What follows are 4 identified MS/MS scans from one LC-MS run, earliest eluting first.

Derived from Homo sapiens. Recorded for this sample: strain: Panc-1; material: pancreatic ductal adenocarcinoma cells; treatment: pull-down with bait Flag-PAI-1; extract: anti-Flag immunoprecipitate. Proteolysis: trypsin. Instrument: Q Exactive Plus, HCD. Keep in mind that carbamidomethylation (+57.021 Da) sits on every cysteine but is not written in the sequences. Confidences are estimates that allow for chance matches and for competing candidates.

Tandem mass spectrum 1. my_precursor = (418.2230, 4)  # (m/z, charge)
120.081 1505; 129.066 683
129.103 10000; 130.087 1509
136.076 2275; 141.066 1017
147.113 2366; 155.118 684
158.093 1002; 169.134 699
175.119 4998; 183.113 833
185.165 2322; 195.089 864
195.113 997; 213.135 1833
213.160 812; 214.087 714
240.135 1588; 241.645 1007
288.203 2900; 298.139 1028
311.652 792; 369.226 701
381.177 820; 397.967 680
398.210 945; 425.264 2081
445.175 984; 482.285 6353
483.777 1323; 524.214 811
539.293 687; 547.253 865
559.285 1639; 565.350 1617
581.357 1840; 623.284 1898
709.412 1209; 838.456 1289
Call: KADM(ox)LEKEQVGHIR
Assignment confidence: very strong
Molecular formula: C70H120N22O23S; Protein: Serine/threonine-protein kinase 38 (STK38, Q15208); Species: Homo sapiens
Annotated peaks: 175.119 -> y1, 288.203 -> y2, 425.264 -> y3, 213.135 -> y3 2+, 482.285 -> y4, 241.645 -> y4 2+, 581.357 -> y5, 709.412 -> y6, 838.456 -> y7, 483.777 -> y8 2+, 158.093 -> y1-NH3, 539.293 -> y9-H2O 2+, 183.113 -> b2-NH3, 298.139 -> b3-NH3, 445.175 -> b4-NH3, 195.089 -> int GH

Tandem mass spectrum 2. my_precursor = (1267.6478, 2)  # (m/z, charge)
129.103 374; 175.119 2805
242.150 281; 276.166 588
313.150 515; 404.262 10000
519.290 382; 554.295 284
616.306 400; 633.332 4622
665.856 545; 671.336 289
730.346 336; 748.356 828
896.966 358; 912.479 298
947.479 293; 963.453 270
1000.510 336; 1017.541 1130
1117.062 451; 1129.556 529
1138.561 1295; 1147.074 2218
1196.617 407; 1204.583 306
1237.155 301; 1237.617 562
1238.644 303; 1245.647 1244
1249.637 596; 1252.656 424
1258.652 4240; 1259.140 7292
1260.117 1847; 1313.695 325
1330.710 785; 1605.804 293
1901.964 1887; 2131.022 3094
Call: AAVPSGASTGIYEALELRDNDKTR
Assignment confidence: very strong
Molecular formula: C107H176N32O39; Protein: Alpha-enolase (ENO1, P06733); Species: Homo sapiens
Annotated peaks: 175.119 -> y1, 276.166 -> y2, 404.262 -> y3, 519.290 -> y4, 633.332 -> y5, 748.356 -> y6, 1017.541 -> y8, 1330.710 -> y11, 896.966 -> y15 2+, 947.479 -> y16 2+, 1147.074 -> y21 2+, 1196.617 -> y22 2+, 242.150 -> b3, 554.295 -> b7, 912.479 -> b11, 1204.583 -> b13, 1901.964 -> b19, 2131.022 -> b21, 616.306 -> y5-NH3, 730.346 -> y6-H2O, 1000.510 -> y8-NH3, 1129.556 -> y9-NH3, 1313.695 -> y11-NH3, 1605.804 -> y13-NH3, 1138.561 -> y21-NH3 2+, 1258.652 -> parent-H2O 2+, 1259.140 -> parent-NH3 2+, 313.150 -> int PSGA

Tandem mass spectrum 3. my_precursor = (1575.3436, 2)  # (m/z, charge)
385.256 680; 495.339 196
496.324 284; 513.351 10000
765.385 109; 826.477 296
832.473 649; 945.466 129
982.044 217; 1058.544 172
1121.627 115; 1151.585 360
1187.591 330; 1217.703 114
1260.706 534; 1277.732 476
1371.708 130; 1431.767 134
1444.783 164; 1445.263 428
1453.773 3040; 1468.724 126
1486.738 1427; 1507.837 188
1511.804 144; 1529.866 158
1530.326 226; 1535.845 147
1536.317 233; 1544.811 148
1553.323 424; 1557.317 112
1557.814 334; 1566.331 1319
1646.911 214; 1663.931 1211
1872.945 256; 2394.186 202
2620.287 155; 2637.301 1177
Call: KDGNASGTTLLEALDCILPPTRPTDKPLR
Assignment confidence: strong
Molecular formula: C135H229N39O45S
Annotated peaks: 385.256 -> y3, 513.351 -> y4, 826.477 -> y7, 1277.732 -> y11, 1663.931 -> y14, 832.473 -> y14 2+, 982.044 -> y17 2+, 1260.706 -> y22 2+, 1453.773 -> y27 2+, 945.466 -> b10, 1058.544 -> b11, 1187.591 -> b12, 1371.708 -> b14, 1486.738 -> b15, 1872.945 -> b18, 2637.301 -> b25, 495.339 -> y4-H2O, 496.324 -> y4-NH3, 1646.911 -> y14-NH3, 1445.263 -> y27-NH3 2+, 1468.724 -> b15-H2O, 2620.287 -> b25-NH3, 1566.331 -> parent-H2O 2+

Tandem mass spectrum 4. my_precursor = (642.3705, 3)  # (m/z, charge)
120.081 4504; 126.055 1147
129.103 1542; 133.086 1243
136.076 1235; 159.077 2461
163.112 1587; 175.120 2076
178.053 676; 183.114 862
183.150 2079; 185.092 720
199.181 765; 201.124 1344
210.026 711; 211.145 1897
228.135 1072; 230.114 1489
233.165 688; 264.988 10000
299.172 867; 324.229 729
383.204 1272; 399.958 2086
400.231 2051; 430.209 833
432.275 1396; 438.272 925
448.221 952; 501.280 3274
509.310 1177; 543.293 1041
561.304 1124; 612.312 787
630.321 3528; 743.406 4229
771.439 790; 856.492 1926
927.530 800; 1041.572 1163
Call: TGAFALPILNALLETPQR
Assignment confidence: very strong
Molecular formula: C88H145N23O25; Protein: Probable ATP-dependent RNA helicase DDX47 (DDX47, Q9H0S4); Species: Homo sapiens
Annotated peaks: 175.120 -> y1, 400.231 -> y3, 501.280 -> y4, 630.321 -> y5, 743.406 -> y6, 856.492 -> y7, 927.530 -> y8, 1041.572 -> y9, 159.077 -> b2, 230.114 -> b3, 448.221 -> b5, 561.304 -> b6, 771.439 -> b8, 383.204 -> y3-NH3, 612.312 -> y5-H2O, 430.209 -> b5-H2O, 543.293 -> b6-H2O, 183.150 -> int LP-CO, 211.145 -> int LP, 228.135 -> int LN, 299.172 -> int LNA, 324.229 -> int LPI, 438.272 -> int PILN, 509.310 -> int PILNA, 120.081 -> immonium F